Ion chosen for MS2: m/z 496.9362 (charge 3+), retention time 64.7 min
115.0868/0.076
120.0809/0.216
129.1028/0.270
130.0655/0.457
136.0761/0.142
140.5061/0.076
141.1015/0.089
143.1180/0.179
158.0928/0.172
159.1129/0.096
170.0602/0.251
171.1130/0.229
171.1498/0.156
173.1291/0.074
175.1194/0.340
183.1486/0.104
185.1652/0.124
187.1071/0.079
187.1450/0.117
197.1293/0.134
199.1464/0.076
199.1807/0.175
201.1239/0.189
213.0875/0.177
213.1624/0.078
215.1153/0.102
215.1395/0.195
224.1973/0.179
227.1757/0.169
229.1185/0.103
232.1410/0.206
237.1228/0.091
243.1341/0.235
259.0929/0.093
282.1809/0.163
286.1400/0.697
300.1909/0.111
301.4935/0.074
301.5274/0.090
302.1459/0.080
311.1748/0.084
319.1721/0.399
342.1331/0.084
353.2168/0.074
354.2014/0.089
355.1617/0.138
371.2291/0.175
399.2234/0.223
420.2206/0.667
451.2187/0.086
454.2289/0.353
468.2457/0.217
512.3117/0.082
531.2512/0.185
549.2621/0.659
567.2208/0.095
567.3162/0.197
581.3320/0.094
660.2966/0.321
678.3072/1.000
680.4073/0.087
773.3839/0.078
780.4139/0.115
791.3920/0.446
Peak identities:
175.1194 y1 +R
232.1410 y2 +G
319.1721 y3 +S
420.2206 y4 +T
549.2621 y5 +E
678.3072 y6 +E
791.3920 y7 +L
171.1130 b2 +LG
286.1400 b3 +D
399.2234 b4 +L
512.3117 b5 +L
158.0928 y1-NH3
215.1153 y2-NH3
302.1459 y3-NH3
531.2512 y5-H2O
660.2966 y6-H2O
773.3839 y7-H2O
581.3320 b6-H2O
143.1180 a2
371.2291 a4
159.1129 internal SV-CO
173.1291 internal LS-CO
187.1071 internal SV
199.1807 internal LL-CO
201.1239 internal LS
215.1395 internal LE-CO
227.1757 internal LL
229.1185 internal DL
243.1341 internal LE
259.0929 internal EE
282.1809 internal LSV-H2O
300.1909 internal LSV
Top candidate: LGDLLSVLEETSGR - high, 99%
PTMs: none
Theoretical neutral mass: 1487.7831 Da
Share of listed intensity explained: 64%
Cleavages seen: 11 of 13
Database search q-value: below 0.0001
Species: Streptomyces peucetius
Order taken from the database: L1-G2, S6-V7

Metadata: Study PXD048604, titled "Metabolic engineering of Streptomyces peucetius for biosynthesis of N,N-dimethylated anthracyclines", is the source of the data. Organism(s): Streptomyces peucetius subsp. caesius. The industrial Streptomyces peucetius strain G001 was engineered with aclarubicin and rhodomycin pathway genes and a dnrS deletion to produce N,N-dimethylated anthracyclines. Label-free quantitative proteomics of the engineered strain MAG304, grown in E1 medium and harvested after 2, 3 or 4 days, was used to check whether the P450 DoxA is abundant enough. Peptides were produced with trypsin as the protease. Instrument and fragmentation method: Q Exactive HF, HCD.